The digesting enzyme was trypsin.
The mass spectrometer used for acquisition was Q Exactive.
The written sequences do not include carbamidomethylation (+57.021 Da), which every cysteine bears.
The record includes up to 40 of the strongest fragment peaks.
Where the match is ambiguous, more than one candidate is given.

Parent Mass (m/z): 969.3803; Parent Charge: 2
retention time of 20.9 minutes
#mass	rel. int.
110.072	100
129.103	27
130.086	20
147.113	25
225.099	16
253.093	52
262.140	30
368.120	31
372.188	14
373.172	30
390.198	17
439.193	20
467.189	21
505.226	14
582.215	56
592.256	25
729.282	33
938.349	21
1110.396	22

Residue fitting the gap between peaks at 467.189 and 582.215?
The observed gap, 115.026, agrees with the residue mass of aspartate (D), 115.027.

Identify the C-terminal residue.
K = lysine.

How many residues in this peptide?
Its length is 17 residues.

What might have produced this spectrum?
DVDHDFVGDACDSDQDK
Probability: 0.99
Lower-ranked matches: none

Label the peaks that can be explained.
110.072 (immonium H), 129.103 (y1-H2O), 130.086 (y1-NH3), 147.113 (y1), 225.099 (int DH-CO), 253.093 (int DH), 262.140 (y2), 368.120 (int DHD), 372.188 (y3-H2O), 373.172 (y3-NH3), 390.198 (y3), 439.193 (a4), 467.189 (b4), 505.226 (y4), 582.215 (b5), 592.256 (y5), 729.282 (b6), 938.349 (y8), 1110.396 (y10)

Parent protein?
Cartilage oligomeric matrix protein (COMP, F6U3D3), residues 424 to 440.